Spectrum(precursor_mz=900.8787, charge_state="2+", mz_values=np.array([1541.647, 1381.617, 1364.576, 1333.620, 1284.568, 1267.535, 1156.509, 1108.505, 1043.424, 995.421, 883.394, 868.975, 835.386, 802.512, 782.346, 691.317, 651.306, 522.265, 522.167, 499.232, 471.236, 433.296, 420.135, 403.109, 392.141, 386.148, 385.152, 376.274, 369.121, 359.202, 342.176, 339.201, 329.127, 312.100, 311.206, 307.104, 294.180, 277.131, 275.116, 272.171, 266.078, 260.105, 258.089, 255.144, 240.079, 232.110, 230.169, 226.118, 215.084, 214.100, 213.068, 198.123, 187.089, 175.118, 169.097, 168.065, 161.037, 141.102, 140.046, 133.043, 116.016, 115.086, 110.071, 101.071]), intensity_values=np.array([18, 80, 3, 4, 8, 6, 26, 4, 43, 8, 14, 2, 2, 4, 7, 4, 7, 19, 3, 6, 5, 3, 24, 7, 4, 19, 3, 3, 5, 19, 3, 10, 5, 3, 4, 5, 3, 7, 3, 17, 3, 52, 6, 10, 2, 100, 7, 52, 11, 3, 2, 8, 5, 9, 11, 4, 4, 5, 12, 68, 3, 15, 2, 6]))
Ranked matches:
  C[+57.0215]VC[+57.0215]PQIC[+57.0215]TMEYSPR (0.99)
Mods: carbamidomethylation on C1, carbamidomethylation on C3 and carbamidomethylation on C7
Molecular formula: C73H117N21O24S4
Precursor mass error: -1.9 ppm
Intensity explained: 79%
Cleavages seen: 12 of 13
Measured neutral mass: 1799.743 Da
Annotated peaks:
m/z 101.071: imm(Q)
m/z 133.043: a1
m/z 175.118: y1
m/z 198.123: int PQ-CO
m/z 226.118: int PQ
m/z 232.110: a2
m/z 255.144: y2-NH3
m/z 258.089: int C[+57.0215]P
m/z 260.105: b2
m/z 272.171: y2
m/z 339.201: int PQI
m/z 342.176: y3-NH3
m/z 359.202: y3
m/z 386.148: int C[+57.0215]PQ
m/z 392.141: a3
m/z 420.135: b3
m/z 499.232: int C[+57.0215]PQI
m/z 522.167: int C[+57.0215]TME
m/z 522.265: y4
m/z 651.306: y5
m/z 691.317: y11²⁺
m/z 782.346: y6
m/z 883.394: y7
m/z 1043.424: y8
m/z 1156.509: y9
m/z 1267.535: y10-NH3
m/z 1284.568: y10
m/z 1381.617: y11
m/z 1541.647: y12

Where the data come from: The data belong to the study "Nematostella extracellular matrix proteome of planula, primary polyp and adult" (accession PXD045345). Sample species: Nematostella vectensis. Sample conditions: material: decellularized mesoglea (extracellular matrix). Proteins were cut into peptides with trypsin. Measurements were performed with Q Exactive as the instrument.